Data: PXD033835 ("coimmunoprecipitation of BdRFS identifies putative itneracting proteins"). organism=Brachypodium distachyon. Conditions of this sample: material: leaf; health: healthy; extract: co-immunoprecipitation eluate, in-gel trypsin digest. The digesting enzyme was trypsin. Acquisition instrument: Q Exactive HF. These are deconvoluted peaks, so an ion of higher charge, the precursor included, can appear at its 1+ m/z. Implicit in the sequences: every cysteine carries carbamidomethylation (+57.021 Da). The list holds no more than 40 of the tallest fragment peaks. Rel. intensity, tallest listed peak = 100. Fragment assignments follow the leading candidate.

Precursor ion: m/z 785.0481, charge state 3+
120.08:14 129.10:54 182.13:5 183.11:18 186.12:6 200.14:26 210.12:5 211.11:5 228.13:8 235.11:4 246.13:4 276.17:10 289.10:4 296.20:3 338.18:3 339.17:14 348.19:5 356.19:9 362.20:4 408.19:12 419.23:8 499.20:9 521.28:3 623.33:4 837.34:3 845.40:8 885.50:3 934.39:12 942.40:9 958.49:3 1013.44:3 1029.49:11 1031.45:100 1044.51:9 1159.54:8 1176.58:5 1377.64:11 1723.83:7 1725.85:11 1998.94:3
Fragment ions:
y4+: 362.20
y5++ +E: 246.13
y8+ +GCE: 837.34
y9+ +P: 934.39
y10+ +P: 1031.45
y11+ +K: 1159.54
y13+ +AF: 1377.64
b2+ +QV: 228.13
b3+ +Q: 356.19
y10-H2O+: 1013.44
b2-H2O+: 210.12
b2-NH3+: 211.11
b3-H2O+: 338.18
b3-NH3+: 339.17
b4-NH3+: 499.20
b7-H2O+: 845.40
b8-H2O+: 958.49
b10-H2O+: 1176.58
a2+: 200.14
int GK: 186.12
int SF: 235.11
int FK: 276.17
int QC: 289.10
int ISF: 348.19
int SFIA: 419.23
imm. F: 120.08
Possible peptides:
1. QVQCISFIAFKPPGCEESGKA, probability 90%
Modified residues: only the fixed ones
Bond coverage: 9 of 20
Precursor neutral mass: 2352.122 Da
Residues the ladder does not order: Q1-V2, C4-I8, A9-F10, G14-E16, S18-A21